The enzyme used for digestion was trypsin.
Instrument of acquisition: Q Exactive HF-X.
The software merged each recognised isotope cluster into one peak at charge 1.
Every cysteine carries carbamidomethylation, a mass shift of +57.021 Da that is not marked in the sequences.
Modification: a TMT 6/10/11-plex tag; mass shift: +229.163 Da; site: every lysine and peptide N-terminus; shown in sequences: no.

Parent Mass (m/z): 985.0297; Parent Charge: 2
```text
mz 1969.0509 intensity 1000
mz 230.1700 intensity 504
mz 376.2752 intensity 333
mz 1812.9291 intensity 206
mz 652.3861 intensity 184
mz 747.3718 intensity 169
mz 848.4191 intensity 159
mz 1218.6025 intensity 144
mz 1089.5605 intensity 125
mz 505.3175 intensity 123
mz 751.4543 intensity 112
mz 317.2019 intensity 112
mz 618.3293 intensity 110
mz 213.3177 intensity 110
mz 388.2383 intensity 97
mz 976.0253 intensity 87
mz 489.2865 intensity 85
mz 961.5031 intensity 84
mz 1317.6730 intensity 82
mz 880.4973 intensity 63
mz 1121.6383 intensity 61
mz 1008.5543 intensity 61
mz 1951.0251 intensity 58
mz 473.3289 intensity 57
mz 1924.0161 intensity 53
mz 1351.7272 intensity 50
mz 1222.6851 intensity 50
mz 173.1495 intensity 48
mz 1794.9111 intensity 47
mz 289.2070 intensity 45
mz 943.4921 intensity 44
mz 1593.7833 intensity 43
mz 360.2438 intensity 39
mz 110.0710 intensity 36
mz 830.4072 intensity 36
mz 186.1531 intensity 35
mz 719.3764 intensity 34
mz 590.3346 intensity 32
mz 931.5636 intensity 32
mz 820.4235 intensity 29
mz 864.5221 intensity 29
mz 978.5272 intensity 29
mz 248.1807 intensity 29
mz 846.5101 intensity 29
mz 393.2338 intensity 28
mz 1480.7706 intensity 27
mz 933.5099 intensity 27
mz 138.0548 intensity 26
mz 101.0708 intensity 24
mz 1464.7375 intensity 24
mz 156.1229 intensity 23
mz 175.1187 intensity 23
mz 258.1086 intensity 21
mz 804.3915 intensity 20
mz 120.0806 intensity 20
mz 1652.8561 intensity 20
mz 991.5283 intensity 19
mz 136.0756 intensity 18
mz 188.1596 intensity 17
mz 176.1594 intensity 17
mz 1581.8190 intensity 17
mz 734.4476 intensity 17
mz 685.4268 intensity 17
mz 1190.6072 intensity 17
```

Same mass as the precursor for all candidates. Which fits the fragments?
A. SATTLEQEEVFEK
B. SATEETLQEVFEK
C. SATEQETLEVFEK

It is B, SATEETLQEVFEK.

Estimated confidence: 0.99
Fragment ions:
376.28: y1
505.32: y2
652.39: y3
751.45: y4
880.50: y5
1008.55: y6
1121.64: y7
1222.69: y8
1351.73: y9
1480.77: y10
1581.82: y11
1652.86: y12
317.20: b1
388.24: b2
489.29: b3
618.33: b4
747.37: b5
848.42: b6
961.50: b7
1089.56: b8
1218.60: b9
1317.67: b10
1464.74: b11
1593.78: b12
991.53: y6-NH3
830.41: b6-H2O
943.49: b7-H2O
289.21: a1
360.24: a2
590.33: a4
719.38: a5
820.42: a6
933.51: a7
1190.61: a9
976.03: parent-H2O++
1969.05: parent
258.11: int(QE)
101.07: Q immonium
120.08: F immonium
230.17: whole tag